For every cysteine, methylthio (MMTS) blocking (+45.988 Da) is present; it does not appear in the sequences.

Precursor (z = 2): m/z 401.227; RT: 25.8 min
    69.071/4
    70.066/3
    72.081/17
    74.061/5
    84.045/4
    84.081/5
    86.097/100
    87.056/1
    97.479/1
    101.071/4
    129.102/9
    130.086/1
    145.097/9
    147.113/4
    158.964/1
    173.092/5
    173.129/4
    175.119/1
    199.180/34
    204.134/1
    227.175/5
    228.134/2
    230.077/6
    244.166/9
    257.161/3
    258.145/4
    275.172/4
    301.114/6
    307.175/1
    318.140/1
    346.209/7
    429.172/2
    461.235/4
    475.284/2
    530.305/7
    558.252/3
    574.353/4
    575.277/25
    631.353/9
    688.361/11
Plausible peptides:
- IINDAQK - secure, 99%
Elemental formula: C34H60N10O12; Calculated mass: 800.4392 Da; Share of listed intensity explained: 74%; Cleavages seen: 6 of 6; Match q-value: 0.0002; From protein: Pescadillo homolog (NOP7, P53261); Location: 155-161; Taxon: Saccharomyces cerevisiae; Precursor neutral mass: 800.439 Da; Residues the ladder does not order: none
Labelled peaks: 84.045 -> Q-NH3 immonium; 84.081 -> K-NH3 immonium; 86.097 -> L/I immonium; 87.056 -> N immonium; 101.071 -> Q immonium; 129.102 -> y1-H2O+; 130.086 -> y1-NH3+; 147.113 -> y1+; 199.180 -> a2+; 227.175 -> b2+; 228.134 -> internal IN; 230.077 -> internal ND; 257.161 -> y2-H2O+; 258.145 -> y2-NH3+; 275.172 -> y2+; 301.114 -> internal NDA; 346.209 -> y3+; 429.172 -> internal NDAQ; 461.235 -> y4+; 558.252 -> y5-NH3+; 575.277 -> y5+; 688.361 -> y6+

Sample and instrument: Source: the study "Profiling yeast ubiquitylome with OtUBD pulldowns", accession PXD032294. The sample under study is from Saccharomyces cerevisiae. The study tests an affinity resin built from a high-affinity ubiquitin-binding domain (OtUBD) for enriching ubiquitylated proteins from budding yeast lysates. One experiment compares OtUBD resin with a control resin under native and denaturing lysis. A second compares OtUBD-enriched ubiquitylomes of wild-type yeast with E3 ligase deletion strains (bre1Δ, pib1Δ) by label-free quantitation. Proteolysis was carried out with trypsin. The measurements were made on Q Exactive.